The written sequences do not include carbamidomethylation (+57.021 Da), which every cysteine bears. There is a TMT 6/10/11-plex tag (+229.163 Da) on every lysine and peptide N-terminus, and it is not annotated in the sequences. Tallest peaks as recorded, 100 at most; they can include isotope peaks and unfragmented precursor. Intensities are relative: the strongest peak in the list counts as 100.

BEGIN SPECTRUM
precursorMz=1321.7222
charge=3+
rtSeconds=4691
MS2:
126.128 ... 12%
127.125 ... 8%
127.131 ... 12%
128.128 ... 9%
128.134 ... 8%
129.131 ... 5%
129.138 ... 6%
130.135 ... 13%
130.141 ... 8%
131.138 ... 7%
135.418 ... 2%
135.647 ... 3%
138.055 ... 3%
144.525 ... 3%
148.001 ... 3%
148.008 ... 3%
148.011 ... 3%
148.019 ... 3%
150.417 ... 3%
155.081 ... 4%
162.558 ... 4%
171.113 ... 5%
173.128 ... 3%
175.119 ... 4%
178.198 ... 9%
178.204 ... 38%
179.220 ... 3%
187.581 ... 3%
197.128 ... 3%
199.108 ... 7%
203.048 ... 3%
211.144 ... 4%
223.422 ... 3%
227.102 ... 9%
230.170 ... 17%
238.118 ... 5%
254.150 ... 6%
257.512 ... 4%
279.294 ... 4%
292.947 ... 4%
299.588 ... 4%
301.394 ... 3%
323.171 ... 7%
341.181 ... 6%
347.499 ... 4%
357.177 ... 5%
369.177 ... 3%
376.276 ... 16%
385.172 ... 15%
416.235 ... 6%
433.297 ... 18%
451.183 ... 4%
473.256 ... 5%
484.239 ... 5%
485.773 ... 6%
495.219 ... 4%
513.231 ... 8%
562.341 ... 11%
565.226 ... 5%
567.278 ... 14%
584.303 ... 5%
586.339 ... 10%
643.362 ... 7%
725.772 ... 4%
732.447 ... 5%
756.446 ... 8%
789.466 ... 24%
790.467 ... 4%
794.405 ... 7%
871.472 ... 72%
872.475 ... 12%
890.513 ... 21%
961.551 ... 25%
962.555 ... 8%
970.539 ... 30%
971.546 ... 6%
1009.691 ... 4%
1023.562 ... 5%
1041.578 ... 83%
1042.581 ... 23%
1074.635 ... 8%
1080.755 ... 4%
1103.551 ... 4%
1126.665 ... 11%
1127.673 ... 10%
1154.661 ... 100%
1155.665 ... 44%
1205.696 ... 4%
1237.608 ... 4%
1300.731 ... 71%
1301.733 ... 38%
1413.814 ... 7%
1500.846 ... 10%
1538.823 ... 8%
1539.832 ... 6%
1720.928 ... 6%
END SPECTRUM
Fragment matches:
126.13 reporter ion
127.13 reporter ion
127.13 reporter ion
128.13 reporter ion
128.13 reporter ion
129.13 reporter ion
129.14 reporter ion
130.14 reporter ion
130.14 reporter ion
131.14 reporter ion
155.08 internal PG
171.11 internal GI
199.11 internal PT
211.14 internal LP
227.10 internal PE
230.17 tag ion
254.15 internal PGV
341.18 internal PGVS
357.18 internal EGIG
376.28 y1
385.17 internal PTGE
416.24 b2
433.30 y2
473.26 b3
484.24 internal PTGEV
513.23 internal PGVSGD
562.34 y3
586.34 b4
643.36 b5
732.45 y5
756.45 b6
789.47 y6
790.47 y6 iso1
871.47 b7
872.48 b7 iso1
890.51 y7
961.55 y8
962.56 y8 iso1
970.54 b8
971.55 b8 iso1
1023.56 b9-H2O
1041.58 b9
1042.58 b9 iso1
1074.64 y9
1126.67 a10
1127.67 a10 iso1
1154.66 b10
1155.67 b10 iso1
1300.73 y11
1301.73 y11 iso1
1413.81 y12
1500.85 y13
1538.82 b14
1539.83 b14 iso1
1720.93 b16-H2O
Shortlist:
#1 GEGIGLDVALPTGEVTLPGVSGDVSLPEIATGGLEGK, confident
Chemical formula: C169[13C]8H294N40[15N]2O59 | Calculated monoisotopic mass: 3962.1505 Da | Precursor mass error: -1.5 ppm | Share of listed intensity explained: 81% | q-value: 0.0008 | Protein: AHNAK nucleoprotein (Ahnak, E9Q616) | Location: 452-488 | Organism: Mus musculus | Measured neutral mass: 3962.145 Da

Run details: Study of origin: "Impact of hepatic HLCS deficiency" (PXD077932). The sample material stems from Mus musculus. Sample conditions: run type: fraction series; material: liver; genotype: Hlcs floxed; time: 24 h fasted; tmt mix: eGFP-injected control and iCre-injected Hlcs liver knockout; fraction: 4. The peptides come from proteins digested with trypsin. The measurements used Orbitrap Fusion Lumos as the mass spectrometer and HCD for fragmentation.